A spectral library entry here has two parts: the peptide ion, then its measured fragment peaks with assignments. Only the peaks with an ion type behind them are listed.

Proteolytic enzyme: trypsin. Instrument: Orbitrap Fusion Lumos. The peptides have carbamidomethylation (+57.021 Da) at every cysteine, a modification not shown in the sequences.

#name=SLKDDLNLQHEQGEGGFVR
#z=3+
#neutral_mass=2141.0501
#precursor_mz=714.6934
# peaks
{173.128, 100} = a2
{175.119, 61} = y1
{183.112, 18} = b2-H2O
{201.123, 37} = b2
{228.134, 21} = internal LN
{229.119, 18} = internal DL
{535.299, 28} = y5
{558.267, 35} = y10^2+
{613.785, 16} = y11-NH3^2+
{721.361, 61} = y7
{786.395, 13} = b7
{832.392, 23} = y8-NH3
{849.419, 67} = y8
{849.909, 14} = y15^2+
{907.430, 36} = y16^2+
{960.458, 16} = y9-H2O
{971.474, 26} = y17^2+
{978.461, 73} = y9
{1115.521, 69} = y10
{1243.573, 22} = y11
//
Probability correct: 99%

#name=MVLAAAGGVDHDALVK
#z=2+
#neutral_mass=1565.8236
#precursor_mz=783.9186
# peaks
{147.112, 50} = y1
{185.127, 24} = internal LA
{203.120, 89} = a2
{213.159, 14} = internal VL
{231.115, 100} = b2
{256.164, 23} = internal LAA
{327.200, 16} = internal LAAA
{344.199, 51} = b3
{415.235, 24} = b4
{541.287, 16} = y11^2+
{682.385, 30} = y6
{797.409, 16} = y7
{953.499, 22} = y9
{1010.522, 89} = y10
{1081.561, 69} = y11
{1152.597, 72} = y12
{1223.633, 47} = y13
{1336.715, 29} = y14
//
Probability correct: 99%

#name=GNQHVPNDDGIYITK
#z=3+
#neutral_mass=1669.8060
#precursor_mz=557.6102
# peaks
{147.112, 77} = y1
{248.160, 77} = y2
{334.177, 22} = internal GIY
{361.244, 36} = y3
{437.189, 37} = b4
{508.262, 29} = a5
{519.233, 36} = b5-NH3
{524.307, 100} = y4
{536.258, 81} = b5
{694.414, 62} = y6
{809.438, 32} = y7
{924.464, 26} = y8
{1017.400, 22} = b10-NH3
//
Probability correct: 99%

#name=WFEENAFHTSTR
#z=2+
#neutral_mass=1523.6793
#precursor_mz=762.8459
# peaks
{159.092, 56} = immonium W
{175.118, 48} = y1
{306.160, 54} = a2
{334.156, 17} = b2
{464.247, 24} = y4
{601.308, 48} = y5
{661.285, 13} = y11-NH3^2+
{669.804, 20} = y11^2+
{748.371, 41} = y6
{754.337, 47} = prec-NH3^2+
{819.414, 34} = y7
{933.453, 52} = y8
{1062.489, 51} = y9
{1173.539, 23} = y10-H2O
{1174.523, 16} = y10-NH3
{1191.537, 100} = y10
{1338.614, 38} = y11
//
Probability correct: 99%